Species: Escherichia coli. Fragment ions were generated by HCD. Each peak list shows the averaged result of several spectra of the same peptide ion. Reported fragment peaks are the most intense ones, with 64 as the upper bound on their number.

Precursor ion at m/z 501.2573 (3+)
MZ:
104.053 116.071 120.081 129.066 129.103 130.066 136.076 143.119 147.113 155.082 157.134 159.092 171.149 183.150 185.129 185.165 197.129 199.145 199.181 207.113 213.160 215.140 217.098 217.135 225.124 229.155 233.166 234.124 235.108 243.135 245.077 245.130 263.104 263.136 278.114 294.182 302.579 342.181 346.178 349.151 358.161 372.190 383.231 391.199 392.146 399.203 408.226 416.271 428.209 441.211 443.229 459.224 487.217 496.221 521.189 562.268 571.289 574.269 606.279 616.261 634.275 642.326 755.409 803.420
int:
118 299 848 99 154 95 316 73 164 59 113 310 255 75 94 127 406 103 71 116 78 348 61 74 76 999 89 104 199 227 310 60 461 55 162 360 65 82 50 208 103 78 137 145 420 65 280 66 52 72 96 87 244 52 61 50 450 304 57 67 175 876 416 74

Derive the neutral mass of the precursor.
Result 1500.750 Da; calc: (m/z − 1.00728) × 3.

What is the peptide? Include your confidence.
EIFDEILAYNFK
ID confidence: very strong
Other possibilities: -

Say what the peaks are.
642.326 [y5], 120.081 [F immonium], 263.104 [FD internal], 571.289 [y4], 392.146 [FDE internal], 755.409 [y6], 294.182 [y2], 215.140 [a2], 136.076 [Y immonium], 245.077 [DE internal], 408.226 [y3], 487.217 [b4-H2O], 243.135 [b2], 349.151 [AYN internal], 235.108 [AY internal], 634.275 [b5], 147.113 [y1], 278.114 [YN internal], 129.103 [y1-H2O], 391.199 [y3-NH3], 207.113 [AY-CO internal], 157.134 [LA-CO internal], 358.161 [DEI internal], 185.129 [LA internal], 372.190 [b3-H2O], 225.124 [b2-H2O], 616.261 [b5-H2O], 606.279 [a5], 496.221 [AYNF internal]

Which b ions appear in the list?
b2 and b5.

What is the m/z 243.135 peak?
The annotation at m/z 243.135 is b2, which stands for the first 2 residues (EI), charge 1+.

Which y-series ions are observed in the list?
y1, y2, y3, y4, y5 and y6.